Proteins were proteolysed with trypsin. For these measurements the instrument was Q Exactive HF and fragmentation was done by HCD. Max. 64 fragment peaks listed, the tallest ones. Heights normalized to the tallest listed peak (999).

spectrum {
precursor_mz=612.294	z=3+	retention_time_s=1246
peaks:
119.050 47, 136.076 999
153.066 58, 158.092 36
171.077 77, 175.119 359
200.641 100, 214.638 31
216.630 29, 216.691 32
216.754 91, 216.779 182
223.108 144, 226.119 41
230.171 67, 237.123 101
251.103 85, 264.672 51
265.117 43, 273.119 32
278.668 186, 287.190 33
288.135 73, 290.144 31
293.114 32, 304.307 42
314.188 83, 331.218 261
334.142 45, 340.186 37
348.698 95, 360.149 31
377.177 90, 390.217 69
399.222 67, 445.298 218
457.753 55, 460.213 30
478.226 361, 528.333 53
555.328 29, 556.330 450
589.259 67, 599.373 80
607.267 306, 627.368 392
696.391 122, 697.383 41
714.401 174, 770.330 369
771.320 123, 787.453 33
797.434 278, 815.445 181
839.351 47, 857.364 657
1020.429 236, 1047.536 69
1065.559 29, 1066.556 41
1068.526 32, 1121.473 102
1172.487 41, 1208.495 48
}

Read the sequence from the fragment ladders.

The precursor ion at m/z 612.294 carries charge 3+, so its neutral mass is 1833.860 Da.

y ions, from the C-terminus, starting at water plus a proton (19.018):
y1 175.119: +156.101 = R
y2 290.144: +115.025 = D
y3 377.177: +87.033 = S
y4 478.226: +101.049 = T
y5 607.267: +129.041 = E
y6 770.330: +163.063 = Y
y7 857.364: +87.034 = S
y8 1020.429: +163.065 = Y
y9 1121.473: +101.044 = T
y10 1208.495: +87.022 = S
Remainder from the last y ion to MH+: 626.37 = a gap of unknown composition

b ions read from the N-terminal end; the starting point is a proton (1.007):
b1 331.218: +330.211 = T with the terminal +229.16
b3 556.330: +225.112 = a gap that fits P + Q (order open)
b4 627.368: +71.038 = A
b5 714.401: +87.033 = S
b6 815.445: +101.044 = T

Combined: [+229.1629]-T<225.112>ASTYSYETSDR. These steps give only the mass of each gap.

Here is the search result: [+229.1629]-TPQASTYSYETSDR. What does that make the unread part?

PQ weighs 225.111, for the gap of 225.112.
Its calculated mass is 1833.858 Da, and the precursor gives 1833.860.

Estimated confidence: 0.99
Fragment ions:
immonium Y	136.08
y_7	857.36
b_3	556.33
b_4	627.37
y_6	770.33
y_4	478.23
y_1	175.12
y_5	607.27
b_6-H2O	797.43
b_1	331.22
y_8	1020.43
b_6	815.45
b_5	714.40
internal YS-CO	223.11
b_5-H2O	696.39
y_9	1121.47
internal TY-CO	237.12
y_3	377.18
internal YS	251.10
a_4	599.37
b_8-H2O	1047.54
y_5-H2O	589.26
cleaved tag	230.17
a_3	528.33
y_10	1208.50
y_7-H2O	839.35
internal TY	265.12
internal PQ	226.12
y_1-NH3	158.09
a_6	787.45
internal YE	293.11
y_2-NH3	273.12
y_3-NH3	360.15
y_2	290.14
y_4-H2O	460.21